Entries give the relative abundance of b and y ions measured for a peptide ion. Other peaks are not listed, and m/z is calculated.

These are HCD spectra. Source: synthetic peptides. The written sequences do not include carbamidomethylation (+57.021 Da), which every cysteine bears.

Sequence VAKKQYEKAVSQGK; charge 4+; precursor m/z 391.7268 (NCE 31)
147.113: 0.13 "y1"
171.113: 0.09 "b2"
204.134: 0.23 "y2"
299.208: 0.02 "b3"
332.193: 0.06 "y3"
359.216: 0.07 "y7^2"
359.716: 0.03 "b6^2"
419.225: 0.46 "y4"
422.566: 0.02 "y11^3"
465.265: 0.34 "y12^3"
488.285: 0.06 "b8^2"
488.944: 1.00 "y13^3"
505.269: 0.07 "y9^2"
518.293: 0.24 "y5"
523.803: 0.09 "b9^2"
569.299: 0.10 "y10^2"
589.330: 0.31 "y6"
633.346: 0.48 "y11^2"
697.394: 0.05 "y12^2"
717.425: 0.11 "y7"
718.425: 0.04 "b6"
846.468: 0.04 "y8"
847.467: 0.04 "b7"
1009.531: 0.04 "y9"

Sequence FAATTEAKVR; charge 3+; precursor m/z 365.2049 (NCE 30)
175.119: 0.25 "y1"
201.645: 0.02 "y3^2"
219.113: 0.37 "b2"
237.163: 0.12 "y4^2"
274.187: 0.26 "y2"
290.150: 0.03 "b3"
301.685: 0.09 "y5^2"
352.208: 0.76 "y6^2"
402.282: 0.35 "y3"
402.732: 0.88 "y7^2"
438.251: 0.55 "y8^2"
473.319: 1.00 "y4"
473.769: 0.26 "y9^2"
602.362: 0.80 "y5"
703.410: 0.91 "y6"
804.457: 0.38 "y7"
875.495: 0.03 "y8"

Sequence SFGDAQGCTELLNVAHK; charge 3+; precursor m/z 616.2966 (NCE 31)
147.113: 0.14 "y1"
235.108: 0.47 "b2"
284.172: 0.30 "y2"
292.129: 0.10 "b3"
341.206: 0.03 "y6^2"
355.209: 0.32 "y3"
397.748: 0.04 "y7^2"
407.156: 0.07 "b4"
454.277: 0.15 "y4"
478.193: 0.04 "b5"
512.793: 0.03 "y9^2"
568.320: 1.00 "y5"
592.808: 0.03 "y10^2"
606.252: 0.04 "b6"
621.319: 0.17 "y11^2"
663.273: 0.02 "b7"
681.404: 0.43 "y6"
685.348: 0.07 "y12^2"
720.867: 0.13 "y13^2"
778.380: 0.04 "y14^2"
794.488: 0.30 "y7"
806.891: 0.30 "y15^2"
923.531: 0.18 "y8"
1024.579: 0.26 "y9"
1053.394: 0.03 "b10"
1184.609: 0.09 "y10"
1241.631: 0.34 "y11"
1369.689: 0.01 "y12"

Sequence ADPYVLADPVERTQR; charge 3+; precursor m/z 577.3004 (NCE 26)
187.071: 0.12 "b2"
284.124: 0.05 "b3"
443.249: 1.00 "y7^2"
447.187: 0.05 "b4"
500.762: 0.10 "y8^2"
536.281: 0.43 "y9^2"
546.256: 0.10 "b5"
592.823: 0.85 "y10^2"
642.357: 0.83 "y11^2"
659.340: 0.10 "b6"
723.889: 0.30 "y12^2"
772.415: 0.33 "y13^2"